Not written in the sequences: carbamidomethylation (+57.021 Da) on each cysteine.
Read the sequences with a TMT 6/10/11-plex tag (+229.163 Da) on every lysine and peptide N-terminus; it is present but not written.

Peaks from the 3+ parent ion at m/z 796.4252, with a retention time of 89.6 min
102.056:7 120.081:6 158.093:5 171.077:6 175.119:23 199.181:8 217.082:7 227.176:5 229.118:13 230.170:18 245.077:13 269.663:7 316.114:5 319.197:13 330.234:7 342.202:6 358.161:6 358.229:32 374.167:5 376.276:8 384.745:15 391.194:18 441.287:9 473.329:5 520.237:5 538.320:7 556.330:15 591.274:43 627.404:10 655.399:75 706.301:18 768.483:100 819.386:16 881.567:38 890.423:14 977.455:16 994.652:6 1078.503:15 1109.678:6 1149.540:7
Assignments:
* 102.056 = imm E
* 158.093 = y(1)-NH3
* 175.119 = y(1)
* 199.181 = internal-LI-CO
* 217.082 = internal-ES
* 227.176 = internal-LI
* 229.118 = internal-LD
* 230.170 = intact tag
* 245.077 = internal-DE
* 316.114 = internal-DEA
* 330.234 = a(1)
* 342.202 = internal-ILD
* 358.161 = internal-LDE
* 358.229 = b(1)
* 374.167 = y(3)-NH3
* 391.194 = y(3)
* 520.237 = y(4)
* 538.320 = b(3)-H2O
* 556.330 = b(3)
* 591.274 = y(5)
* 627.404 = a(4)
* 655.399 = b(4)
* 706.301 = y(6)
* 768.483 = b(5)
* 819.386 = y(7)
* 881.567 = b(6)
* 890.423 = y(8)
* 977.455 = y(9)
* 994.652 = b(7)
* 1078.503 = y(10)
* 1109.678 = b(8)
* 1149.540 = y(11)
Best candidate: QPTVLILDEATSALDAESER
Chance of being right: 0.99
Precursor mass error: +4.5 ppm | Explained intensity: 89% | Bonds covered: 17 of 19 | Protein: Mitochondrial potassium channel ATP-binding subunit (Abcb8, Q9CXJ4) | Position in protein: 611-630 | Species: Mus musculus | Observed mass: 2386.254 Da | Order not shown by the fragments: P2-T3, S18-E19

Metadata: This one is from Mus musculus. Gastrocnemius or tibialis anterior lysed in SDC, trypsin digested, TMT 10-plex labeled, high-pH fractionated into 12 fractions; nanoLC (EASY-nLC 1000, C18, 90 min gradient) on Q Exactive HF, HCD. The sample: material: skeletal muscle. enzyme=trypsin. Acquisition instrument: Q Exactive HF.